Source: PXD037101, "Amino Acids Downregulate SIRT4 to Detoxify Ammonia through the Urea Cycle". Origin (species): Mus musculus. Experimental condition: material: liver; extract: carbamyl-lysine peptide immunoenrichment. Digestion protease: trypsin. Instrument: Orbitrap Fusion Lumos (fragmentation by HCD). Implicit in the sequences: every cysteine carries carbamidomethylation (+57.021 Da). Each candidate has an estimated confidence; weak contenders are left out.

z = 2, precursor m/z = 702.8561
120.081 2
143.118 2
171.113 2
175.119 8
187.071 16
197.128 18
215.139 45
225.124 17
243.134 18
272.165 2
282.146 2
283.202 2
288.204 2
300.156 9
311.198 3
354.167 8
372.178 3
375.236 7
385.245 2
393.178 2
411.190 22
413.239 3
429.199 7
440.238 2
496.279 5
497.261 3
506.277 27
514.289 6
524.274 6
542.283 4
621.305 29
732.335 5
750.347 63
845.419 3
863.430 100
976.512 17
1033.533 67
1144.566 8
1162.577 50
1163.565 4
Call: ELEGLLEDMSIR (99%)
Mods: none | Formula: C59H101N15O22S | Calculated mass: 1403.6966 Da | Mass error: +0.7 ppm | Matched intensity: 92% | Protein: Transport and Golgi organization protein 1 homolog (Mia3, Q8BI84) | Species: Mus musculus | Observed mass: 1403.698 Da
Identified fragments:
ion	m/z
internal GL-CO	143.118
internal GL	171.113
y1	175.119
internal EG	187.071
a2	215.139
b2-H2O	225.124
b2	243.134
internal LEG-H2O	282.146
y2	288.204
internal LEG	300.156
b3-H2O	354.167
b3	372.178
y3	375.236
b4-H2O	411.190
internal LEGL	413.239
b4	429.199
y4	506.277
a5	514.289
b5-H2O	524.274
b5	542.283
y5	621.305
y6-H2O	732.335
y6	750.347
y7-H2O	845.419
y7	863.430
y8	976.512
y9	1033.533
y10-H2O	1144.566
y10	1162.577